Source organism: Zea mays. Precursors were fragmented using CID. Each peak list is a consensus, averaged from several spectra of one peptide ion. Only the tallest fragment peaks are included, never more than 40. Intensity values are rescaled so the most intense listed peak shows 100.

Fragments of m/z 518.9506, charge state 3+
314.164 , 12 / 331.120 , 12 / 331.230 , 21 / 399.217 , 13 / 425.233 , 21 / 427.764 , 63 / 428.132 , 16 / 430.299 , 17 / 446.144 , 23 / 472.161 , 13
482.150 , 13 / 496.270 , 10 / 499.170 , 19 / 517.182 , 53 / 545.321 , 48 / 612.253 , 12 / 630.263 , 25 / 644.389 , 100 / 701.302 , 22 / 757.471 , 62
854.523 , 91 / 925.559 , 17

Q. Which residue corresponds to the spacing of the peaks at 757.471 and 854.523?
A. Measured gap 97.052 versus residue mass 97.053: a match to proline (P).

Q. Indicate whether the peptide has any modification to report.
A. None to report.

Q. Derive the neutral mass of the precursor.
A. 1553.830 Da, which is the difference m/z − 1.00728 multiplied by 3.

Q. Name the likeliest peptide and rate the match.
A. DSQDALAPLVDVALK, very high

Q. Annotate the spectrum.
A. 644.39 = y6, 854.52 = y8, 427.76 = y8++, 757.47 = y7, 517.18 = b5, 545.32 = y5, 630.26 = b6, 446.14 = b4, 701.30 = b7, 425.23 = int(PLVD), 331.23 = y3, 499.17 = b5-H2O, 925.56 = y9, 430.30 = y4, 428.13 = b4-H2O, 399.22 = int(DVAL), 612.25 = b6-H2O, 314.16 = int(VDV), 331.12 = b3

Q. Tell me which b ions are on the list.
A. b3, b4, b5, b6 and b7.

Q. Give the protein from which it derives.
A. Phosphoglucomutase, cytoplasmic 1 (P93804), residues 552 to 566.

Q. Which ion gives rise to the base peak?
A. The identity of the m/z 644.389 peak is y6: the last 6 residues (VDVALK), charge 1+.

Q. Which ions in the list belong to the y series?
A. y3, y4, y5, y6, y7, y8 and y9.